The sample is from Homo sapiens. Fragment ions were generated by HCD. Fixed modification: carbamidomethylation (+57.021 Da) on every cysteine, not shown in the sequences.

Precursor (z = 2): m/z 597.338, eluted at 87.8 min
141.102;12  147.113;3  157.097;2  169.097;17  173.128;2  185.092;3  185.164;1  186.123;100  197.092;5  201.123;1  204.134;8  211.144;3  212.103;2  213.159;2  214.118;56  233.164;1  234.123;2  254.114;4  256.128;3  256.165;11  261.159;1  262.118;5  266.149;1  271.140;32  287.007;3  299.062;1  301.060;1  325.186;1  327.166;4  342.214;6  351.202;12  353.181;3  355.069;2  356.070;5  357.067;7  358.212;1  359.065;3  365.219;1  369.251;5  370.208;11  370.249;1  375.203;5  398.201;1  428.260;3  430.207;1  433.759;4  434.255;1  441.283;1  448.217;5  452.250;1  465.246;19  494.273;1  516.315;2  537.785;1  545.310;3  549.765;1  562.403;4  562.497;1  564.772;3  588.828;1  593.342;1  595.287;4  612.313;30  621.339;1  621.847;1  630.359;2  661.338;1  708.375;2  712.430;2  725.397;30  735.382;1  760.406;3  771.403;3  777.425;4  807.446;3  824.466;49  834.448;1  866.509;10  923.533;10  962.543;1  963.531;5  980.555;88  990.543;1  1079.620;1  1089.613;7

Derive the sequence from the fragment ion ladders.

From precursor m/z 597.338 and charge 2+, the neutral mass comes to 1192.661 Da.

y-ion series, C-terminus onward, starting at 19.018 (water plus a proton):
y1 147.113: +128.095 = K
y2 204.134: +57.021 = G
y3 351.202: +147.068 = F
y4 465.246: +114.044 = N
y5 612.313: +147.067 = F
y6 725.397: +113.084 = L/I
y7 824.466: +99.069 = V
y8 923.533: +99.067 = V
y9 980.555: +57.022 = G
y10 1079.620: +99.065 = V
Whole peptide (MH+) minus the last y ion: 114.05 = N

b ladder, read from the N-terminal end, beginning with a proton (1.007):
b2 214.118: +213.111 = a gap that fits G + R, or N + V (order open)
b3 271.140: +57.022 = G
b4 370.208: +99.068 = V
b(n) 990.543: +620.335 = a gap that this step does not resolve
The whole peptide (MH+ - H2O) lies 185.12 above the last b ion, matching a gap that fits G + K (order open)

Match: NVGVVLFNFGK, calculated mass 1192.660 Da. Telling L from I takes more than these masses.

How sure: high, 99%
Peak annotations:
* 147.113 = y(1)
* 157.097 = internal VG
* 185.164 = internal VL-CO
* 186.123 = a(2)
* 197.092 = b(2)-NH3
* 204.134 = y(2)
* 213.159 = internal VL
* 214.118 = b(2)
* 233.164 = internal LF-CO
* 234.123 = internal FN-CO
* 254.114 = b(3)-NH3
* 256.165 = internal VGV
* 261.159 = internal LF
* 262.118 = internal FN
* 271.140 = b(3)
* 342.214 = a(4)
* 351.202 = y(3)
* 353.181 = b(4)-NH3
* 369.251 = internal GVVL
* 370.208 = b(4)
* 375.203 = internal LFN
* 448.217 = y(4)-NH3
* 452.250 = b(5)-NH3
* 465.246 = y(4)
* 588.828 = precursor-NH3++
* 595.287 = y(5)-NH3
* 612.313 = y(5)
* 708.375 = y(6)-NH3
* 725.397 = y(6)
* 807.446 = y(7)-NH3
* 824.466 = y(7)
* 923.533 = y(8)
* 962.543 = a(9)
* 963.531 = y(9)-NH3
* 980.555 = y(9)
* 990.543 = b(9)
* 1079.620 = y(10)